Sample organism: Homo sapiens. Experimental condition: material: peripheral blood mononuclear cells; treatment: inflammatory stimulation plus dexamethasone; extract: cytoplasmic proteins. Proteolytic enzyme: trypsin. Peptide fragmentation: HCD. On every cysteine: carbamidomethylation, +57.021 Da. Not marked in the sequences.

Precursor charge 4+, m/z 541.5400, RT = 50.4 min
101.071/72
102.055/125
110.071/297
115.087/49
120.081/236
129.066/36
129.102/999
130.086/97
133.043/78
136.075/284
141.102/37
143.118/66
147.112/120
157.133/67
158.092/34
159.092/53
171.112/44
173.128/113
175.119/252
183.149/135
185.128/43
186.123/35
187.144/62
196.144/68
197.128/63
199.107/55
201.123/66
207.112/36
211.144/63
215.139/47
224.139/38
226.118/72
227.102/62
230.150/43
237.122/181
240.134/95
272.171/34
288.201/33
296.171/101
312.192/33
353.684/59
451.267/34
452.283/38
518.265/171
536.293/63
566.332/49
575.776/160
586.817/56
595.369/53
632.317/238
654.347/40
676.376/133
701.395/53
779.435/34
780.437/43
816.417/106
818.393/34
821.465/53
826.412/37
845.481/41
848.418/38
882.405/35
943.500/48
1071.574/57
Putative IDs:
1) QLKVSDTKIDSIEDRYPR [fairly high, 90%]
Modifications: none
Formula: C93H155N27O32
Monoisotopic mass: 2162.1331 Da
Mass error: -1.0 ppm
Backbone bonds with an ion: 7 of 17
Protein: FAS-associated death domain protein (FADD, Q13158)
Species: Homo sapiens
Neutral mass: 2162.131 Da
Residues whose order the peaks leave open: Q1-K8, S11-E13, R15-Y16
Ion assignments: 175.119 [y1], 272.171 [y2], 296.171 [y4^2], 353.684 [y5^2], 518.265 [y8^2], 575.776 [y9^2], 632.317 [y10^2], 158.092 [y1-NH3], 224.139 [b2-H2O], 452.283 [b4-NH3], 654.347 [b6-NH3], 101.071 [a1], 102.055 [imm E], 136.075 [imm Y]